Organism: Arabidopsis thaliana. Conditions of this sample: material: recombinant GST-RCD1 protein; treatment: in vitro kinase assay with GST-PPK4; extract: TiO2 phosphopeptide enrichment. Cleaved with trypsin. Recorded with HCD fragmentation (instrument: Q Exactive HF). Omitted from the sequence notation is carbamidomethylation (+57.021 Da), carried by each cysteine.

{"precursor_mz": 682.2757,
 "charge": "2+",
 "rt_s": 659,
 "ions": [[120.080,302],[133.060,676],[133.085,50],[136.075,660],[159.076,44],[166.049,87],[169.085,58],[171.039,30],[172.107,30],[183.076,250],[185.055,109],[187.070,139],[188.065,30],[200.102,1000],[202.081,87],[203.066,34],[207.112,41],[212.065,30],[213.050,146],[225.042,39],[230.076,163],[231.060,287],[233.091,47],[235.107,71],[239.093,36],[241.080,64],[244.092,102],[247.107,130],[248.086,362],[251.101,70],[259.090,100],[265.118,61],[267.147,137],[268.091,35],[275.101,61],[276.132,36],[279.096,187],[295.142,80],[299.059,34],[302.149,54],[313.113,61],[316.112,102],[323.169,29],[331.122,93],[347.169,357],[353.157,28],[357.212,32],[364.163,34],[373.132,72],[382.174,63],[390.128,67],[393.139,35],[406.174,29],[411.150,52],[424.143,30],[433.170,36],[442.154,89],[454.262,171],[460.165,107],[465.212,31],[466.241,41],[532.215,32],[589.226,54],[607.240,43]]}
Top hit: AQFFSGGEEYDN, toss-up
Measured neutral mass: 1362.537 Da
Peak labels: 120.080 is imm F, 133.060 is y1, 136.075 is imm Y, 159.076 is GE-CO internal, 172.107 is a2, 183.076 is b2-NH3, 187.070 is GE internal, 200.102 is b2, 202.081 is SGG internal, 207.112 is FS-CO internal, 230.076 is y2-H2O, 231.060 is y2-NH3, 235.107 is FS internal, 241.080 is EE-H2O internal, 244.092 is GGE internal, 248.086 is y2, 251.101 is YD-CO internal, 259.090 is EE internal, 267.147 is FF-CO internal, 276.132 is QF internal, 279.096 is YD internal, 295.142 is FF internal, 316.112 is GEE internal, 331.122 is SGGE internal, 347.169 is b3, 364.163 is FFS-H2O internal, 373.132 is GGEE internal, 382.174 is FFS internal, 393.139 is y3-H2O, 411.150 is y3